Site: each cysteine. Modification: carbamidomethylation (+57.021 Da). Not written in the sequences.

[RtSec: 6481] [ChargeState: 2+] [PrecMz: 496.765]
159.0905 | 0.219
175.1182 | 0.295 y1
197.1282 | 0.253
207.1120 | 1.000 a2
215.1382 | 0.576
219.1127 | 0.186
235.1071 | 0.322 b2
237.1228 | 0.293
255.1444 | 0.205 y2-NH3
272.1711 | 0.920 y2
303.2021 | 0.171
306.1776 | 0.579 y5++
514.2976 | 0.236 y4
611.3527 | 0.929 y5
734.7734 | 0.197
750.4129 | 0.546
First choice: AYFPLEPR - firm
PTMs: none; Chemical formula: C48H69N11O12; Calculated mass: 991.5127 Da; Matched intensity: 65%; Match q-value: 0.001; Order not shown by the fragments: A1-Y2, L5-E6

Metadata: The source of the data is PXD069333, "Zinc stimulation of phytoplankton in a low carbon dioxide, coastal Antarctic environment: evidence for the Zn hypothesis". Digestion protease: trypsin. Instrument: Orbitrap Fusion.